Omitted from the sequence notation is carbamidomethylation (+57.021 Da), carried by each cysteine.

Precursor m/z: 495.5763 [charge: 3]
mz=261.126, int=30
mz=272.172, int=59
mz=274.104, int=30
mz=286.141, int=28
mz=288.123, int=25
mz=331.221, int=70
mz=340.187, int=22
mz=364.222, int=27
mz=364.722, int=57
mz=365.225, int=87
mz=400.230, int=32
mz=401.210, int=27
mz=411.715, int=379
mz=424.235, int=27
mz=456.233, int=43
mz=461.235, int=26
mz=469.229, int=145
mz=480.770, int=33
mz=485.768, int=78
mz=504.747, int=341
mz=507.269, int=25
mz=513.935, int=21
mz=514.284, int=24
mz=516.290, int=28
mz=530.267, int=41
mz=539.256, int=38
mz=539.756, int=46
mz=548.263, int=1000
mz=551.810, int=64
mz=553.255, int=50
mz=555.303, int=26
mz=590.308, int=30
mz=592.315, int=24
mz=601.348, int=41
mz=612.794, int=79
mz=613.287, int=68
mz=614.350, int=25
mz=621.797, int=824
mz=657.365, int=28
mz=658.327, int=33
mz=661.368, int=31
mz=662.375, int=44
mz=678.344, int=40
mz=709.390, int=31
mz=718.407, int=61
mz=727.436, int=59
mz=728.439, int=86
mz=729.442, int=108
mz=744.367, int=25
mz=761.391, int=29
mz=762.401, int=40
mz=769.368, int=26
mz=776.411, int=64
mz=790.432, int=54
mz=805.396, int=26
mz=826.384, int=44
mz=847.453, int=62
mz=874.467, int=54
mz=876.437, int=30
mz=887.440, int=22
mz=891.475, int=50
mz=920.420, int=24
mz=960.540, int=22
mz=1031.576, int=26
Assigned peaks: [(331.221, "y2 +RR"), (411.715, "y6++"), (469.229, "y7++ +D"), (504.747, "y8++ +A"), (621.797, "y10++ +FS"), (678.344, "y11++ +L"), (658.327, "y5-NH3"), (805.396, "y6-NH3"), (539.256, "y9-H2O++"), (539.756, "y9-NH3++"), (612.794, "y10-H2O++"), (613.287, "y10-NH3++"), (530.267, "b5-H2O"), (920.420, "b8-H2O"), (274.104, "SAD internal")]
Peptide matches:
1. ELFSADFQSERR (prob. 0.99)
Molecular formula: C64H97N19O22
Calculated monoisotopic mass: 1483.7056 Da
Explained intensity: 42%
Bonds covered: 6 of 11
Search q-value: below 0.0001
From protein: Serine/threonine protein kinase (MXAN_6570, Q1CY31)
Protein positions: 332-343
Species: Myxococcus xanthus
Neutral mass: 1483.707 Da

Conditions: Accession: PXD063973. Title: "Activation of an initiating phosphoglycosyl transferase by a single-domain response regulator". Origin (species): Myxococcus xanthus DK 1622. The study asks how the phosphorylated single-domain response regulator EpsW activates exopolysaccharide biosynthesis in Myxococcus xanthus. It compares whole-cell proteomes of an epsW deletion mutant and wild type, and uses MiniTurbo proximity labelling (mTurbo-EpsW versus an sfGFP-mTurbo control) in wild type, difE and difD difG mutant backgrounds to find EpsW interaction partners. Sample conditions: strain: DK1622 background; material: cells. The enzyme used for digestion was trypsin. Spectra were acquired by HCD fragmentation; the instrument was Orbitrap Exploris 480.